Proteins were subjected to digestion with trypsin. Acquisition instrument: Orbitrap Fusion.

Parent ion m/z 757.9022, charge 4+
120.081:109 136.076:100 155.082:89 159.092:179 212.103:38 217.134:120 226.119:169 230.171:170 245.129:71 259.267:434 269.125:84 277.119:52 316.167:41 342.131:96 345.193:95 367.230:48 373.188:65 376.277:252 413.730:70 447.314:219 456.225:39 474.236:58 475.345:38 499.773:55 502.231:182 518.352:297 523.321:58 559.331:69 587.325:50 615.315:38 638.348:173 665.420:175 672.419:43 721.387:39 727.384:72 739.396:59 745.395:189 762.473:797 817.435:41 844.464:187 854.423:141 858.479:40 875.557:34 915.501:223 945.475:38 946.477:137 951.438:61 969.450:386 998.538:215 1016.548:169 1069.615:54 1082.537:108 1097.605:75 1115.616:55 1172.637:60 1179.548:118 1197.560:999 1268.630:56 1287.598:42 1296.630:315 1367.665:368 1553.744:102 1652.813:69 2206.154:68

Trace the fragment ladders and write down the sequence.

Precursor (4+) at m/z 757.9022: neutral mass 3027.580 Da.

y series (read from the C-terminus; start 19.018, water plus a proton):
y1 376.277: +357.259 = K(+229.16)
y2 447.314: +71.037 = A
y3 518.352: +71.038 = A
y4 665.420: +147.068 = F
y5 762.473: +97.053 = P
y6 875.557: +113.084 = L/I
Delta mass, final y ion to intact peptide (MH+): 2153.03 = a stretch of undetermined residues

From a start of one proton (1.007), the b ions read from the N-terminal end:
b1 367.230: +366.223 = H with the terminal +229.16
b(n) 523.321: +156.091 = a mass that would fit R, or G + V
b(n) 638.348: +115.027 = D
b(n) 739.396: +101.048 = T
b(n) 854.423: +115.027 = tentatively D
b(n) 969.450: +115.027 = D
b(n) 1082.537: +113.087 = L/I
b(n) 1197.560: +115.023 = D
b(n) 1296.630: +99.070 = V
b(n) 1367.665: +71.035 = A
b(n) 1553.744: +186.079 = W
b(n) 1652.813: +99.069 = V

Given the precursor mass, the b ion at 1652.813 and the y ion at 875.557 break bonds that are 501.22 apart: a stretch of undetermined residues

So far the sequence reads [TMT6plex]-H<gap 156.091>DT<gap 115.027>DLDVAWV<gap 501.22>LPFAAK[TMT6plex], with masses in place of the unread parts. L is written for L/I.

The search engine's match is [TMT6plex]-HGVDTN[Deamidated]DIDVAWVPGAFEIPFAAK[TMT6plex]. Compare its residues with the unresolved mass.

156.091: GV, 156.090 by calculation
115.027: N[Deamidated], 115.027 by calculation
501.22: PGAFE, 501.222 by calculation
Its calculated mass is 3027.575 Da, and the precursor gives 3027.580.

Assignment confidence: firm
Annotated peaks:
120.081 F immonium
155.082 int(PG)
159.092 W immonium
217.134 int(PF-CO)
226.119 int(PGA)
230.171 whole tag
245.129 int(PF)
277.119 int(FE)
316.167 int(PFA)
367.230 b1
373.188 int(PGAF)
376.277 y1
447.314 y2
502.231 int(PGAFE)
518.352 y3
523.321 b3
615.315 int(PGAFEI)
638.348 b4
665.420 y4
721.387 b5-H2O
739.396 b5
762.473 y5
854.423 b6
858.479 y14-NH3²⁺
875.557 y6
951.438 b7-H2O
969.450 b7
1082.537 b8
1179.548 b9-H2O
1197.560 b9
1268.630 a10
1296.630 b10
1367.665 b11
1553.744 b12
1652.813 b13